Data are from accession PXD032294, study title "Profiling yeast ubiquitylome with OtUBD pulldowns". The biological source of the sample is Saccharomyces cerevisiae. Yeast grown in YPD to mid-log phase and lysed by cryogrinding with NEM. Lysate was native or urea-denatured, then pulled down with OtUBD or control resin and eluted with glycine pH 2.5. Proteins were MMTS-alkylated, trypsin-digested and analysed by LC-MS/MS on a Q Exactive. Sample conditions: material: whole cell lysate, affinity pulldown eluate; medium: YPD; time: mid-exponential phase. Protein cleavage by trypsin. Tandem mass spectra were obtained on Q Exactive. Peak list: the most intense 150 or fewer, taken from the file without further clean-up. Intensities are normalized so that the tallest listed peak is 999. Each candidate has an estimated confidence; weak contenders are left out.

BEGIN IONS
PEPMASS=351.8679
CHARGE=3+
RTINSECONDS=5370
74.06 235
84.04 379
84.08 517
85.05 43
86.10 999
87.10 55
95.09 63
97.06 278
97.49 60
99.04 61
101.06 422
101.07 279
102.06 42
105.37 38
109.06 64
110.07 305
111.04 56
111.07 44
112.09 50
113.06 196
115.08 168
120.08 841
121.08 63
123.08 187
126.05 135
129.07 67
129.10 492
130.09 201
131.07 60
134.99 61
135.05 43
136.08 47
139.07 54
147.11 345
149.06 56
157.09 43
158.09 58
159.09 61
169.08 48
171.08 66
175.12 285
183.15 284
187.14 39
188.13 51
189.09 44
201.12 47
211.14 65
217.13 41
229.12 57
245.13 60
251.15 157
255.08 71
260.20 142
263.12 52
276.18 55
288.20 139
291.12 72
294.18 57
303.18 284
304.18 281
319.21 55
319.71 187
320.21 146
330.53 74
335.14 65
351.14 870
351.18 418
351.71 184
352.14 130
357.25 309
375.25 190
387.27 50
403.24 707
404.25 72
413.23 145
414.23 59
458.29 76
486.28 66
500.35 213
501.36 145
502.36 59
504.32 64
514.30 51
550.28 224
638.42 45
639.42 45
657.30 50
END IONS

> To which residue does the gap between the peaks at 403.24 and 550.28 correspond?
Between the peaks lies a gap of 147.04, matching methionine (M) with oxidation, for which the residue mass is 147.04.

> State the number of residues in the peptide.
Its length is 8 residues.

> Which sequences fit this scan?
RFVM(+15.99)FPIK
Certainty: confident, 99%

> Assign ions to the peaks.
m/z 74.06: y1++
m/z 84.08: immonium K-NH3
m/z 86.10: immonium L/I
m/z 87.10: immonium L/I 13C
m/z 112.09: immonium R-NH3
m/z 120.08: immonium F
m/z 121.08: immonium F 13C
m/z 129.10: y1-H2O+
m/z 130.09: y1-NH3+
m/z 147.11: y1+
m/z 260.20: y2+
m/z 276.18: a2+
m/z 304.18: b2+
m/z 330.53: p-CH4SO+++
m/z 357.25: y3+
m/z 375.25: a3+
m/z 403.24: b3+
m/z 404.25: b3+ 13C
m/z 486.28: b4-CH4SO+
m/z 504.32: y4+
m/z 550.28: b4+

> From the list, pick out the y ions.
y1, y2, y3 and y4.

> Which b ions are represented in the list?
b2, b3 and b4.

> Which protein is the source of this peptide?
Ribonucleoside-diphosphate reductase small chain 2 (RNR4, P49723), residues 34 to 41.

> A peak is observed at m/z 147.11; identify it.
Ion y1+ is the peak at m/z 147.11: the last residue (K), charge 1+.